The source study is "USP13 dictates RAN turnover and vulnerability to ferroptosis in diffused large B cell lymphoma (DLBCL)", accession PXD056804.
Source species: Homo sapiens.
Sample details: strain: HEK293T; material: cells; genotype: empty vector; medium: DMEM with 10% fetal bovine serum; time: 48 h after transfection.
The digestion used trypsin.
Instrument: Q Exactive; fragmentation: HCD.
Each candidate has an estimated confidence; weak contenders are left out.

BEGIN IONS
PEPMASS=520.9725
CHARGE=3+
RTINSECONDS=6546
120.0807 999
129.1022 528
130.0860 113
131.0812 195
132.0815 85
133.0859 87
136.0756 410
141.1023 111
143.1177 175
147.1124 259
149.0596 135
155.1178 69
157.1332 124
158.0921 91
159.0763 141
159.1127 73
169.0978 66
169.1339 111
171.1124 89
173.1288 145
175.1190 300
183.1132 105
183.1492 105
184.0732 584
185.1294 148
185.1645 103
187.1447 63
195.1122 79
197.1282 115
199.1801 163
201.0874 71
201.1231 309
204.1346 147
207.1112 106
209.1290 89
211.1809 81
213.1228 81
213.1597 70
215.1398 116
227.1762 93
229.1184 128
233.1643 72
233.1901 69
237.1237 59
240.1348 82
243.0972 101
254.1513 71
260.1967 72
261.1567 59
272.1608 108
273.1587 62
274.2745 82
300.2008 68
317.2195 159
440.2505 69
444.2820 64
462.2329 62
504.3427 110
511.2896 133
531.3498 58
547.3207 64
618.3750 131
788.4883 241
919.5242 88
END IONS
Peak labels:
129.1022: y1-H2O
130.0860: y1-NH3
131.0812: a2
147.1124: y1
159.0763: b2
159.1127: y3^2+
204.1346: y2
254.1513: b3-H2O
272.1608: b3
317.2195: y3
511.2896: b6-H2O
531.3498: y5
618.3750: y6
788.4883: y8
919.5242: y9
Call: SALASVIMGLSTILGK
Estimated confidence: 0.99
Chemical formula: C69H125N17O21S | Share of listed intensity explained: 27% | Cleavages seen: 9 of 15 | Taxon: Homo sapiens | Neutral mass: 1559.896 Da